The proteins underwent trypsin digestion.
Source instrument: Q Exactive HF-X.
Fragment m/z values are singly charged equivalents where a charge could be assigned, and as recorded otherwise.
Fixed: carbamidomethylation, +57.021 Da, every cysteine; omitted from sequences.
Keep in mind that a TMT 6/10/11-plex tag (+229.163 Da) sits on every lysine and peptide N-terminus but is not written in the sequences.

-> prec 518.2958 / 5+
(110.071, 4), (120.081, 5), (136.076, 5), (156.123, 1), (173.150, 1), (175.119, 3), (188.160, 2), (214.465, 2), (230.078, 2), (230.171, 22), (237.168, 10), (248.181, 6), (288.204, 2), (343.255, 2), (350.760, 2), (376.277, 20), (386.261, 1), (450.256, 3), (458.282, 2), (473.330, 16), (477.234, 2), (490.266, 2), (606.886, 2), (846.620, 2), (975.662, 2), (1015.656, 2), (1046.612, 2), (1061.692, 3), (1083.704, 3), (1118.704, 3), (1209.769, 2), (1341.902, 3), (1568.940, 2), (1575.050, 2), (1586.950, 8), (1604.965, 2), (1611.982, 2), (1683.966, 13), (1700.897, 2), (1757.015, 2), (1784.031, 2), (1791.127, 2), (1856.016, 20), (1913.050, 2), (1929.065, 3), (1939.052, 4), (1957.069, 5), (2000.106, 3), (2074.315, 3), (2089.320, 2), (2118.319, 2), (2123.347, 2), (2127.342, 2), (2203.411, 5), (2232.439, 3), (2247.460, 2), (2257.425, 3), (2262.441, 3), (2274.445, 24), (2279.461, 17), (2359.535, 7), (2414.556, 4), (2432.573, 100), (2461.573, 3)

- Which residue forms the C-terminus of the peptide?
  Residue: lysine (K).

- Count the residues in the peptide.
  It contains 17 residues.

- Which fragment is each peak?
  376.277 = y1 | 473.330 = y2 | 237.168 = y2(2+) | 450.256 = b2 | 1118.704 = b6 | 1568.940 = b9 | 1683.966 = b10 | 1856.016 = b12 | 1957.069 = b13 | 1939.052 = b13-H2O | 1929.065 = a13 | 120.081 = imm F | 136.076 = imm Y | 230.171 = tag ion

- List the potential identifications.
  GYPTIKFFRN(+0.98)GDTASPK (confidence 95%)

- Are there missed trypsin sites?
  The sequence shows 2: after K6 and R9.